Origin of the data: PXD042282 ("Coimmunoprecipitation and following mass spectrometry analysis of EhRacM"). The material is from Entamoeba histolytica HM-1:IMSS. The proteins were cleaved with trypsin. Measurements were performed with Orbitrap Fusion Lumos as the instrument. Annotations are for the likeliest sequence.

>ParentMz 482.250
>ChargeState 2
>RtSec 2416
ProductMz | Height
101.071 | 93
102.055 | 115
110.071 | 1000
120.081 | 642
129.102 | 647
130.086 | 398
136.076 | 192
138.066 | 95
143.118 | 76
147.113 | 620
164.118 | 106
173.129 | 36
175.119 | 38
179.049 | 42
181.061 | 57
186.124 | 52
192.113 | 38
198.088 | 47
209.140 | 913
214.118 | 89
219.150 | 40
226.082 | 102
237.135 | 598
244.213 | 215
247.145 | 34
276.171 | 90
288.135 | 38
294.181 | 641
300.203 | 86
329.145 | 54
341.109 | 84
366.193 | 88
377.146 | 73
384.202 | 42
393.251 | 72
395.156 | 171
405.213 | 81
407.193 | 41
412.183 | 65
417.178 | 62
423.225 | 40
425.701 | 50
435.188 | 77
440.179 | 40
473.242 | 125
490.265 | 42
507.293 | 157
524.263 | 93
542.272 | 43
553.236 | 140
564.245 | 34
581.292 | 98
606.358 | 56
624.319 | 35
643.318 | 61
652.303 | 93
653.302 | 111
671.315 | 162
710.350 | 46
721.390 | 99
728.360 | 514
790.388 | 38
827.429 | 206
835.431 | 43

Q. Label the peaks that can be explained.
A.
101.071	a1
120.081	imm F
129.102	y1-H2O
130.086	y1-NH3
147.113	y1
226.082	b2-NH3
276.171	y2-H2O
294.181	y2
329.145	NDV internal
341.109	b3-NH3
393.251	y3
440.179	b4-NH3
473.242	precursor-H2O^2
490.265	y4-NH3
507.293	y4
553.236	b5-H2O
606.358	y5
652.303	b6-H2O
721.390	y6
835.431	y7

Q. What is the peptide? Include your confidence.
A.
- QNDVNVFK [99%]

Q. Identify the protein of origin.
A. Signal recognition particle subunit SRP72 (EHI_131200, C4LXI8), residues 8 to 15.

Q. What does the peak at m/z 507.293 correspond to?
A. The ion y4 gives the peak at m/z 507.293; it corresponds to the last 4 residues (NVFK), charge 1+.

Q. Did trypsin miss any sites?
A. Missed cleavages: none.